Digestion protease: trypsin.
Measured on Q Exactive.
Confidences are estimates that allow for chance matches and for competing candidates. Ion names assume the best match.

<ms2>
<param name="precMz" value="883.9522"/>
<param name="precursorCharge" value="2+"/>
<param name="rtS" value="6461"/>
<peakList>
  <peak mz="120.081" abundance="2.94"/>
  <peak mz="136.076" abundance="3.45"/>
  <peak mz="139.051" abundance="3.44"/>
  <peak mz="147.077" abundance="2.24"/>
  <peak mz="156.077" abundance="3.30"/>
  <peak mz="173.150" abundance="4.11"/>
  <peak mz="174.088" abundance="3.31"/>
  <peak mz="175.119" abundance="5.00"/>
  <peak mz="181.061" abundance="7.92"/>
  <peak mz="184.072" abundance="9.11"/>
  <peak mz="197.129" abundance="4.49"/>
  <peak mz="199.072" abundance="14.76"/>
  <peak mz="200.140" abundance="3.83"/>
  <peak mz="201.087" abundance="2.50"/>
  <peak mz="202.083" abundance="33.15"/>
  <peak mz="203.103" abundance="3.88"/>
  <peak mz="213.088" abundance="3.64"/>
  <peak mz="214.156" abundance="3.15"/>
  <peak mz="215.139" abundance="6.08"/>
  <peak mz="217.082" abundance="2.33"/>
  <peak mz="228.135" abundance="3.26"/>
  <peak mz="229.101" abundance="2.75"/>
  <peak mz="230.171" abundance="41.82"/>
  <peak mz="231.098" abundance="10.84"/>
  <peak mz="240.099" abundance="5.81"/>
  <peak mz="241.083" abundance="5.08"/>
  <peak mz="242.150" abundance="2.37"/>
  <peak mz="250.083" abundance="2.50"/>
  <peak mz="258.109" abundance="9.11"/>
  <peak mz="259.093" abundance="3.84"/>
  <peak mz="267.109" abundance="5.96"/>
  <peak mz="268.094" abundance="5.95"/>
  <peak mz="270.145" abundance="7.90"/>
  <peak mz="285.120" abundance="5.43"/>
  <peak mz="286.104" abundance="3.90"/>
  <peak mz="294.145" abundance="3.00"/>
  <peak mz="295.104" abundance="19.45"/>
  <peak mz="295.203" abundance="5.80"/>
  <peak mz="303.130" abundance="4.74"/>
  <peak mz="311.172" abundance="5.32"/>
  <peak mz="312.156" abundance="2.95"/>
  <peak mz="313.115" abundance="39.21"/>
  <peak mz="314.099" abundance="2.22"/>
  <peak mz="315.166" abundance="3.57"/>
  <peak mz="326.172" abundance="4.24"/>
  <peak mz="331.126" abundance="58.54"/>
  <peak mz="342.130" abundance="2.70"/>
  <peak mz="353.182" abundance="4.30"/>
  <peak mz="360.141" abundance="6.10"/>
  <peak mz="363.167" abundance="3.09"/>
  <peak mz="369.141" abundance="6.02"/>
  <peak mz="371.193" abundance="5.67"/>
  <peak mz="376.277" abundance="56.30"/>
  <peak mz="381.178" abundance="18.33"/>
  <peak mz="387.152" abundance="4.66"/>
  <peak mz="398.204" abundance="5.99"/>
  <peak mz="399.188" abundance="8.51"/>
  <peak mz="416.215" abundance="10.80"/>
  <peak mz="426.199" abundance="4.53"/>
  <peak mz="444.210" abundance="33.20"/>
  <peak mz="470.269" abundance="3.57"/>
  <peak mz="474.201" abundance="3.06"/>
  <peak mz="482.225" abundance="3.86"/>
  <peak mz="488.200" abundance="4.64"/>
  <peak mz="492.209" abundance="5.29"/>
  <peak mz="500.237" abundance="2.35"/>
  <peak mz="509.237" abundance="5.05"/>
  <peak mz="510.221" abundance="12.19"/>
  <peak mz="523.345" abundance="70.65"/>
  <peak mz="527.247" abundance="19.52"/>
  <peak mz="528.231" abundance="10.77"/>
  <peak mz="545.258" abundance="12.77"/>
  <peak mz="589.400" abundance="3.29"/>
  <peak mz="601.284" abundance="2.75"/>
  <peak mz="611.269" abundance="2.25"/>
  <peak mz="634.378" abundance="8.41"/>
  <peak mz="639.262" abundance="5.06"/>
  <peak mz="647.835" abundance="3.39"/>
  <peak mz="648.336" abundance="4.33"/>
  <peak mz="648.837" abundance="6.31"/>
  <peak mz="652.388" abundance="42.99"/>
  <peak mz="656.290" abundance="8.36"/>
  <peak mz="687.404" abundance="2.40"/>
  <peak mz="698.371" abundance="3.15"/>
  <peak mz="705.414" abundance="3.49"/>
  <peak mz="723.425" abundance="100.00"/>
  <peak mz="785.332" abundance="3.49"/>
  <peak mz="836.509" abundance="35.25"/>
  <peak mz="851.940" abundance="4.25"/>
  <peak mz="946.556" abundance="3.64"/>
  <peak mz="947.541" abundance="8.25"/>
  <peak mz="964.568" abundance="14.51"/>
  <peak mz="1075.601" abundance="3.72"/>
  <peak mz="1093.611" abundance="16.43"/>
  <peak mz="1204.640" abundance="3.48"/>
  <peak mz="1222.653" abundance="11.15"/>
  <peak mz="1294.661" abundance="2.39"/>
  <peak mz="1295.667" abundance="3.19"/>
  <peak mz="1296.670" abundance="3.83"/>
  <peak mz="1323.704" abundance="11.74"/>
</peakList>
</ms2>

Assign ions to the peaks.
376.28 [y1], 523.35 [y2], 652.39 [y3], 723.43 [y4], 836.51 [y5], 964.57 [y6], 1093.61 [y7], 1222.65 [y8], 1323.70 [y9], 217.08 [b2], 331.13 [b3], 444.21 [b4], 545.26 [b5], 634.38 [y3-H2O], 705.41 [y4-H2O], 946.56 [y6-H2O], 947.54 [y6-NH3], 1075.60 [y7-H2O], 1204.64 [y8-H2O], 199.07 [b2-H2O], 313.12 [b3-H2O], 314.10 [b3-NH3], 426.20 [b4-H2O], 527.25 [b5-H2O], 528.23 [b5-NH3], 656.29 [b6-H2O], 785.33 [b7-H2O], 303.13 [a3], 416.22 [a4], 174.09 [int(SN-CO)], 184.07 [int(SN-H2O)], 197.13 [int(LT-H2O)], 200.14 [int(NL-CO)], 201.09 [int(AE)], 202.08 [int(SN)], 203.10 [int(TE-CO)], 213.09 [int(TE-H2O)], 214.16 [int(QI-CO)], 215.14 [int(LT)], 228.14 [int(NL)], 231.10 [int(TE)], 240.10 [int(EQ-H2O)], 241.08 [int(EE-H2O)], 242.15 [int(QI)], 258.11 [int(EQ)], 259.09 [int(EE)], 315.17 [int(SNL)], 342.13 [int(TEE-H2O)], 353.18 [int(EQI-H2O)], 360.14 [int(TEE)], 369.14 [int(EEQ-H2O)], 371.19 [int(EQI)], 387.15 [int(EEQ)], 488.20 [int(TEEQ)], 500.24 [int(EEQI)], 120.08 [F immonium], 230.17 [whole tag]

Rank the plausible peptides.
(+42.01)-SSNLTEEQIAEFK(+229.16) (99%)

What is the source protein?
Calmodulin (CMD1, P06787), residues 2 to 14.

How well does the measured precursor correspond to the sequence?
The m/z should be 883.9541 in theory, so the error is -2.2 ppm.

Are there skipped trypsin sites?
No.